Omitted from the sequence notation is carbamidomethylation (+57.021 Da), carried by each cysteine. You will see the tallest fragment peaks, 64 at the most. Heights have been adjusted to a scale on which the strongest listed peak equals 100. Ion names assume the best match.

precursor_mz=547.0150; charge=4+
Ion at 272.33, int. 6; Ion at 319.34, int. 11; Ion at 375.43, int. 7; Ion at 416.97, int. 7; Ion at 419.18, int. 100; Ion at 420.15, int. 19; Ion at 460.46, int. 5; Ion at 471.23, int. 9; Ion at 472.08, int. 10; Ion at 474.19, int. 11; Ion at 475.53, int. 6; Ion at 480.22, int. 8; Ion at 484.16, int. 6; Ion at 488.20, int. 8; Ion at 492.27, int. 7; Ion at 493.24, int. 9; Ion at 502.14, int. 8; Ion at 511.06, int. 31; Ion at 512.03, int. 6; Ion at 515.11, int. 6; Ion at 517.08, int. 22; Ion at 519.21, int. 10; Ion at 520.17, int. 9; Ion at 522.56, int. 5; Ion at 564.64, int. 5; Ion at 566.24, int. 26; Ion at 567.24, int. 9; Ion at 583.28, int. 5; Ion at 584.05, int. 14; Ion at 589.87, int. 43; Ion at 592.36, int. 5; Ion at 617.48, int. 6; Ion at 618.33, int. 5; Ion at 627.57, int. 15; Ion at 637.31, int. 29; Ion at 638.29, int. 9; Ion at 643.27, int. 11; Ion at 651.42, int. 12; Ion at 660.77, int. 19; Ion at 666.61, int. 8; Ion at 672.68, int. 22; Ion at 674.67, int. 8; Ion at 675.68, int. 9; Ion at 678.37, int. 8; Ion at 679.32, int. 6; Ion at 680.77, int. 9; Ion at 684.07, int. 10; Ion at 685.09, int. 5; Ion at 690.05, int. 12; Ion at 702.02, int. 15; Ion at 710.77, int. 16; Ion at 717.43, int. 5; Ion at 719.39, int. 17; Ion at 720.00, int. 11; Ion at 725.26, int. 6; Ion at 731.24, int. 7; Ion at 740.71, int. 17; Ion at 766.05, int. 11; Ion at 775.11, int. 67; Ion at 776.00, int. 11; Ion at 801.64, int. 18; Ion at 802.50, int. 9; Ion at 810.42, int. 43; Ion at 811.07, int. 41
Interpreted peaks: 419.18 (y3 +PFR), 566.24 (y4 +M[+15.9949]), 637.31 (y5 +A), 319.34 (y5^2), 710.77 (b12^2), 775.11 (b13^2 +Q), 810.42 (b14^2 +A), 589.87 (b15^3 +M[+15.9949]), 420.15 (y3 isotope), 567.24 (y4 isotope), 638.29 (y5 isotope)
Putative peptide: GLWEKAFKDEDTQAM[+15.9949]PFR
ID confidence: 0.99
Competing matches: nothing close
Modified residues: oxidation on M15
Mass error: -0.0 ppm
Explained intensity: 40%
Cleavages seen: 4 of 17
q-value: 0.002
Neutral mass: 2184.031 Da

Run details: Sampled organism(s): Gallus gallus. The study asks how the proteome of the hen egg vitelline membrane changes during 28 days of egg storage at 4 °C and at 20 °C. Membranes from freshly laid eggs and from stored eggs were pooled (six pools of four eggs per condition) and analysed by label-free GeLC-MS/MS in technical triplicate. Sample details: strain: Lohmann Tradition laying hens; material: egg vitelline membrane; time: 28 days storage; treatment: storage at 4 °C. Digestion: trypsin. The peptides were measured on LTQ Orbitrap Velos. Fragment tolerance: 0.5 m/z.